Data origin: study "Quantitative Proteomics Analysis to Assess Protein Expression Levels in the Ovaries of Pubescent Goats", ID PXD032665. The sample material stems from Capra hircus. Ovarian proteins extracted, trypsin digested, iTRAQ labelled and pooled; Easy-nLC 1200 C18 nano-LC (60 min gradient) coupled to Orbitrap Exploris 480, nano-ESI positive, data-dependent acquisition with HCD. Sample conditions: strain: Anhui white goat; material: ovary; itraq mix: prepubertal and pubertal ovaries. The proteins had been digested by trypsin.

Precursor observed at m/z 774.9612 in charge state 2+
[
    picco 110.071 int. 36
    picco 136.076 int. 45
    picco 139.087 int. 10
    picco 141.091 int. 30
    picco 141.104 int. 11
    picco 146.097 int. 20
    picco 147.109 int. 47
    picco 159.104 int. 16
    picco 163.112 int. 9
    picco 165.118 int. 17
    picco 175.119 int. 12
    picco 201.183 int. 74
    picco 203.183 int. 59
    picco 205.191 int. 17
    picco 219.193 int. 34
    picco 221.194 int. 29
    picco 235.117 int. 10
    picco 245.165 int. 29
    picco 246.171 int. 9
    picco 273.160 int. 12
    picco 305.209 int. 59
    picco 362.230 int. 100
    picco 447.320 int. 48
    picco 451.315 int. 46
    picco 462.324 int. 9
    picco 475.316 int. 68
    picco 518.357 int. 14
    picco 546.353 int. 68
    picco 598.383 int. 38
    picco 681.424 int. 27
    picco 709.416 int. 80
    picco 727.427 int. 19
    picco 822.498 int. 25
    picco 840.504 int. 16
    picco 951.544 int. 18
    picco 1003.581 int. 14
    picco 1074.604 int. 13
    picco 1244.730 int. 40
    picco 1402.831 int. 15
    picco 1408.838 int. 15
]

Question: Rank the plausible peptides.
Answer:
* [+304.2054]-GIAYIEFK[+304.2054]: 0.99

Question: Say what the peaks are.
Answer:
m/z 136.076: immonium Y
m/z 305.209: tag ion
m/z 362.230: b1+
m/z 447.320: a2+
m/z 451.315: y1+
m/z 475.316: b2+
m/z 518.357: a3+
m/z 546.353: b3+
m/z 598.383: y2+
m/z 681.424: a4+
m/z 709.416: b4+
m/z 727.427: y3+
m/z 822.498: b5+
m/z 840.504: y4+
m/z 951.544: b6+
m/z 1003.581: y5+
m/z 1074.604: y6+

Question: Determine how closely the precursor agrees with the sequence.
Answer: Against the calculated m/z of 774.9659, the error is -6.1 ppm.

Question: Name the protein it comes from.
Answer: Nucleolin (LOC108637892, A0A452G644), residues 429 to 436; the same sequence is also encoded elsewhere (other genes: 5).